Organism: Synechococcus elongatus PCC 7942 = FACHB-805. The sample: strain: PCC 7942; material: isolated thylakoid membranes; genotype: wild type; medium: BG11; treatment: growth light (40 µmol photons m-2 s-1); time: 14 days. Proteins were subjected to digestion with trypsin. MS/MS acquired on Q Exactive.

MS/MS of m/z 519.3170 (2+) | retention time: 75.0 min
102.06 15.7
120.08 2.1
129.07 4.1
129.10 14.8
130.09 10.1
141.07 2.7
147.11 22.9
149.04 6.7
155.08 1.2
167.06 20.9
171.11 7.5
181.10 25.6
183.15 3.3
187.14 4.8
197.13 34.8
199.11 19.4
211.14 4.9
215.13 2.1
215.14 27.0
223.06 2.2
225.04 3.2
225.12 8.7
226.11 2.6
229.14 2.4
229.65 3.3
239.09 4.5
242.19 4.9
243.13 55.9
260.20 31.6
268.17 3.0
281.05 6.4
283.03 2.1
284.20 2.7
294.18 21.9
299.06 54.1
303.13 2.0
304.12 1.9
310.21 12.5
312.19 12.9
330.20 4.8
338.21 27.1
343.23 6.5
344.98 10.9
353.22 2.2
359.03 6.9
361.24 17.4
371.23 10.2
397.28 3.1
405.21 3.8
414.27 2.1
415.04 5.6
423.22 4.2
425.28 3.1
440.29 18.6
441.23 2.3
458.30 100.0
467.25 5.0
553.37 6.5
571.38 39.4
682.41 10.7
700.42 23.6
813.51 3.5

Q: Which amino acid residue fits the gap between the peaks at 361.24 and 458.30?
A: A residue mass of 97.05, that of proline (P), matches the observed gap of 97.06.

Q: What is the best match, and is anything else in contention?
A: (-17.03)-QLLEIPTLK (0.99)

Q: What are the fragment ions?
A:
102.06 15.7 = imm. E
120.08 2.1 = n/a
129.07 4.1 = n/a
129.10 14.8 = y1-H2O
130.09 10.1 = y1-NH3
141.07 2.7 = n/a
147.11 22.9 = y1
149.04 6.7 = n/a
155.08 1.2 = n/a
167.06 20.9 = n/a
171.11 7.5 = internal-PT-CO
181.10 25.6 = internal-PT-H2O
183.15 3.3 = internal-IP-CO
187.14 4.8 = internal-TL-CO
197.13 34.8 = a2
199.11 19.4 = internal-PT
211.14 4.9 = internal-IP
215.13 2.1 = n/a
215.14 27.0 = internal-TL
223.06 2.2 = n/a
225.04 3.2 = n/a
225.12 8.7 = b2
226.11 2.6 = n/a
229.14 2.4 = n/a
229.65 3.3 = y4 2+
239.09 4.5 = n/a
242.19 4.9 = y2-H2O
243.13 55.9 = internal-LE
260.20 31.6 = y2
268.17 3.0 = n/a
281.05 6.4 = n/a
283.03 2.1 = n/a
284.20 2.7 = n/a
294.18 21.9 = internal-IPT-H2O
299.06 54.1 = n/a
303.13 2.0 = n/a
304.12 1.9 = n/a
310.21 12.5 = a3
312.19 12.9 = internal-IPT
330.20 4.8 = n/a
338.21 27.1 = b3
343.23 6.5 = y3-H2O
344.98 10.9 = n/a
353.22 2.2 = n/a
359.03 6.9 = n/a
361.24 17.4 = y3
371.23 10.2 = n/a
397.28 3.1 = n/a
405.21 3.8 = n/a
414.27 2.1 = n/a
415.04 5.6 = n/a
423.22 4.2 = n/a
425.28 3.1 = internal-IPTL
440.29 18.6 = y4-H2O
441.23 2.3 = internal-EIPT
458.30 100.0 = y4
467.25 5.0 = b4
553.37 6.5 = y5-H2O
571.38 39.4 = y5
682.41 10.7 = y6-H2O
700.42 23.6 = y6
813.51 3.5 = y7

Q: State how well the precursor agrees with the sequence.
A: Since the calculated m/z is 519.3157, the error works out to +2.5 ppm.

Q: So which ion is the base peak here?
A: m/z 458.30 is assigned as y4, that is, the last 4 residues (PTLK), charge 1+.

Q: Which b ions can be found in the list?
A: b2, b3 and b4.

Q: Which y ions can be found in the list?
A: y1, y2, y3, y4, y5, y6 and y7.